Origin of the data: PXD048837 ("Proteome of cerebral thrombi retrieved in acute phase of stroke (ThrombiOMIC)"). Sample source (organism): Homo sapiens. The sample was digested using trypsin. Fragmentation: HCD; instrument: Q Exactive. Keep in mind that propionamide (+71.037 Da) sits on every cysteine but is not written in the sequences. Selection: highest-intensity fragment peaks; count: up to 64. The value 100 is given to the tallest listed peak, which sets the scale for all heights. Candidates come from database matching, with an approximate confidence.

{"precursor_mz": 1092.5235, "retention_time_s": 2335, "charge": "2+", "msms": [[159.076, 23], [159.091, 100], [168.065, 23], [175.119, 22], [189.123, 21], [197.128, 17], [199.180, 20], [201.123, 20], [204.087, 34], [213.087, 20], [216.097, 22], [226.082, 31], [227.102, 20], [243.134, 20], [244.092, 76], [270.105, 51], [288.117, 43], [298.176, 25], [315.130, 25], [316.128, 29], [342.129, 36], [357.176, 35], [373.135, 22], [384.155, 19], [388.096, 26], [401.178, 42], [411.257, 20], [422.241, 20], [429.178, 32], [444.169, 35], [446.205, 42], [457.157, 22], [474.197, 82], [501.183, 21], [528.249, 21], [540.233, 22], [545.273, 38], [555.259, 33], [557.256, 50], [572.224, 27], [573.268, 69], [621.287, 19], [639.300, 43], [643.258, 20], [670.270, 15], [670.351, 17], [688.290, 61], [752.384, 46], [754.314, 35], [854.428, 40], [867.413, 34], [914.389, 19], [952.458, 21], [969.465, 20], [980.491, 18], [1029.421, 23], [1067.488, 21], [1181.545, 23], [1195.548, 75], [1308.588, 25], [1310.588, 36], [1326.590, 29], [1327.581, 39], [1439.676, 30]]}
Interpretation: GTEWVDPEDPTVIAENELLG (prob. 99%)
Modifications: none; Chemical formula: C96H146N22O36; Calculated mass: 2183.0270 Da; Explained intensity: 48%; Protein: Talin-1 (TLN1, Q9Y490); Protein's organism: Homo sapiens; Observed mass: 2183.032 Da; Order not fixed by the main ion series: G1-T2, P7-E8, P10-V12, A14-L18, L19-G20
Fragment matches: 159.091 is imm W, 474.197 is b4+, 573.268 is b5+, 688.290 is b6+, 270.105 is b3-H2O+, 639.300 is internal-PEDPTV, 288.117 is b3+, 446.205 is a4+, 545.273 is a5+, 342.129 is internal-DPE, 357.176 is internal-NEL, 444.169 is internal-AENE, 555.259 is b5-H2O+, 1439.676 is b13+, 1326.590 is b12+, 298.176 is internal-PTV, 315.130 is internal-AEN, 1308.588 is b12-H2O+, 159.076 is b2+, 1029.421 is b9+, 373.135 is internal-ENE, 457.157 is internal-DPED, 540.233 is internal-PEDPT, 189.123 is y2+, 411.257 is internal-PTVI, 914.389 is b8+, 670.270 is b6-H2O+